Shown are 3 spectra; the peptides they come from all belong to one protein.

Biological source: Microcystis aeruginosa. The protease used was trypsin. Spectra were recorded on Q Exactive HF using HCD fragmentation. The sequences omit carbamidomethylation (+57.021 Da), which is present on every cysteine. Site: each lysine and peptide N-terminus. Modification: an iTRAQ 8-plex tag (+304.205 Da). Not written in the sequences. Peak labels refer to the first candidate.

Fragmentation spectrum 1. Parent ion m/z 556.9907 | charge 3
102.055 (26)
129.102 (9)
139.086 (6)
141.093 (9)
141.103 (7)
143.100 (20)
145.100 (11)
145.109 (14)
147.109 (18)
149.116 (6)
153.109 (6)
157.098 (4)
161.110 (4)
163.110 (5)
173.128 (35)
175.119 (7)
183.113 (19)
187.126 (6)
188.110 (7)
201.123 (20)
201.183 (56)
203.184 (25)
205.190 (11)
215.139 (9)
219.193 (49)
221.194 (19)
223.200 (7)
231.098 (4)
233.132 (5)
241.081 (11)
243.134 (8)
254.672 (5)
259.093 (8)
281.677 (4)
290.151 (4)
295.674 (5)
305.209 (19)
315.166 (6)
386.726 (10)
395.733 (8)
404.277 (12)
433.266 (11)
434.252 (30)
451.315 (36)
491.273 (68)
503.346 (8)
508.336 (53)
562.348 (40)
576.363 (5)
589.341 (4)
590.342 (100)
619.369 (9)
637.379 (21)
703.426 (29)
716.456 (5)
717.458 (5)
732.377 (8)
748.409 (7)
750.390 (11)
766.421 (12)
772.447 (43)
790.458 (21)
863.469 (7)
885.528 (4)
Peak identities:
m/z 451.32: y1 +K
m/z 508.34: y2 +G
m/z 254.67: y2(2+)
m/z 637.38: y3 +E
m/z 766.42: y4 +E
m/z 434.25: b1 +E
m/z 491.27: b2 +G
m/z 590.34: b3 +V
m/z 703.43: b4 +I
m/z 790.46: b5 +S
m/z 619.37: y3-H2O
m/z 748.41: y4-H2O
m/z 772.45: b5-H2O
m/z 885.53: b6-H2O
m/z 562.35: a3
m/z 129.10: GV-CO internal
m/z 157.10: GV internal
m/z 173.13: IS-CO internal
m/z 183.11: IS-H2O internal
m/z 201.12: IS internal
m/z 215.14: LE-CO internal
m/z 231.10: EE-CO internal
m/z 241.08: EE-H2O internal
m/z 243.13: LE internal
m/z 259.09: EE internal
m/z 102.06: Imm-E
m/z 305.21: whole tag
Leading candidate: EGVISLEEGK [0.99]

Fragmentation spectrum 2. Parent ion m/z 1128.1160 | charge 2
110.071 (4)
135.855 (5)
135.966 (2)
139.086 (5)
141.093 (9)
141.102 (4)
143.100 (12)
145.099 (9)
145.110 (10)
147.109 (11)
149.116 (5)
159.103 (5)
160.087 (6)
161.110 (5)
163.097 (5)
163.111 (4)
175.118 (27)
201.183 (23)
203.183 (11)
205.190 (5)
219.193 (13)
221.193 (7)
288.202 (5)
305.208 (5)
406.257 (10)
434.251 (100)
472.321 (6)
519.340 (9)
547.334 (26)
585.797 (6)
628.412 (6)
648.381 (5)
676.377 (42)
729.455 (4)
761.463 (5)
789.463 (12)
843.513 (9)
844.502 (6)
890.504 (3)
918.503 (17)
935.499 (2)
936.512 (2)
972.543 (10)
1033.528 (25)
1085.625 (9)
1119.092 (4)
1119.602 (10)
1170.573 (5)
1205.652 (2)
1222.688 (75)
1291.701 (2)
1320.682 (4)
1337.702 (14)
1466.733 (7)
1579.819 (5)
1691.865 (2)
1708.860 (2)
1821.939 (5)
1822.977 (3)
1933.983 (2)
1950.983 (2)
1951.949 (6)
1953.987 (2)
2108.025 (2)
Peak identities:
m/z 175.12: y1 +R
m/z 288.20: y2 +I
m/z 472.32: y4 +AL
m/z 628.41: y6 +GV
m/z 729.46: y7 +T
m/z 843.51: y8 +N
m/z 972.54: y9 +E
m/z 1085.63: y10 +I
m/z 1222.69: y11 +H
m/z 1337.70: y12 +D
m/z 1466.73: y13 +E
m/z 1579.82: y14 +L
m/z 1708.86: y15 +E
m/z 1821.94: y16 +I
m/z 434.25: b1 +E
m/z 547.33: b2 +I
m/z 676.38: b3 +E
m/z 789.46: b4 +L
m/z 918.50: b5 +E
m/z 1033.53: b6 +D
m/z 1170.57: b7 +H
m/z 1205.65: y11-NH3
m/z 1320.68: y12-NH3
m/z 1691.87: y15-NH3
m/z 1950.98: b15-NH3
m/z 406.26: a1
m/z 519.34: a2
m/z 648.38: a3
m/z 761.46: a4
m/z 890.50: a5
m/z 1119.09: precursor-H2O(2+)
m/z 1119.60: precursor-NH3(2+)
m/z 110.07: Imm-H
m/z 305.21: whole tag
Leading candidate: EIELEDHIENTGVALIR [0.99]

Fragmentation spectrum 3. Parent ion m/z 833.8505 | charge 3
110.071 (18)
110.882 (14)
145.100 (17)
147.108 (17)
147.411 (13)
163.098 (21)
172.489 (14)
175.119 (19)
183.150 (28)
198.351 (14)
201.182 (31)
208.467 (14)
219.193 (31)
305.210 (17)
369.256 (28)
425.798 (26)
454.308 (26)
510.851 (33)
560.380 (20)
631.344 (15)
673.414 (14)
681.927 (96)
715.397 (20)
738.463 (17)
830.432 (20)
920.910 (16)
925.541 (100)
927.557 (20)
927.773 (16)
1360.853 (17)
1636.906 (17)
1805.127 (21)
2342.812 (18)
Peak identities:
m/z 175.12: y1 +R
m/z 715.40: y6
m/z 925.54: y8 +PI
m/z 369.26: b1(2+) +K
m/z 425.80: b2(2+) +I
m/z 454.31: b3(2+) +G
m/z 510.85: b4(2+) +L
m/z 560.38: b5(2+) +V
m/z 681.93: b7(2+) +QD
m/z 738.46: b8(2+) +L
m/z 673.41: b7-NH3(2+)
m/z 305.21: whole tag
Leading candidate: KIGLVQDLVPILEQVAR [0.99]

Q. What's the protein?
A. Chaperonin GroEL (groEL1, B0JUI2).

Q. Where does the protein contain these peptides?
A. EIELEDHIENTGVALIR (58-74), EGVISLEEGK (171-180), KIGLVQDLVPILEQVAR (225-241).

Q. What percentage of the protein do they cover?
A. covered=44; length=541 residues; coverage=8%